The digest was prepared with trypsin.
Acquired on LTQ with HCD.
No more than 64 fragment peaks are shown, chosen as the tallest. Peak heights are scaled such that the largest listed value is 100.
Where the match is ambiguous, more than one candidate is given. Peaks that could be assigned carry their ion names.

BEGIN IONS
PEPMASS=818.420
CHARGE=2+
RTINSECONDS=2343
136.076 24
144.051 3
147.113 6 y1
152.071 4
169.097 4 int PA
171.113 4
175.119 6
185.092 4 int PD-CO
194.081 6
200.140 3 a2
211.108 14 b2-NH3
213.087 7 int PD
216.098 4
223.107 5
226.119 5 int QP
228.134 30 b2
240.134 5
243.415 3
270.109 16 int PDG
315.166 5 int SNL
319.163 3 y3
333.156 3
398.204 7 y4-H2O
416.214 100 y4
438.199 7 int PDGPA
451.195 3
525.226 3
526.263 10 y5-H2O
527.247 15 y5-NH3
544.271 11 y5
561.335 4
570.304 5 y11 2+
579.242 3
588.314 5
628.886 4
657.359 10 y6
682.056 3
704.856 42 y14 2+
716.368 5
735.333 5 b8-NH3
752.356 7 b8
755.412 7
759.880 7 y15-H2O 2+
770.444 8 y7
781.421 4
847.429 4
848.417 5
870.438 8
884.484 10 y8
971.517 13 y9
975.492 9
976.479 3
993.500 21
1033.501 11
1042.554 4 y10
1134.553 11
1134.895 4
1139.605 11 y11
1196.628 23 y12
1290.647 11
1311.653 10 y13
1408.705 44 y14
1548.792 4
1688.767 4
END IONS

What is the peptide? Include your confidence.
VQPDGPASNLLQPGDK
Assignment confidence: almost certain
Next best: none

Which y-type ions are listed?
y1, y3, y4, y5, y6, y7, y8, y9, y10, y11, y12, y13 and y14.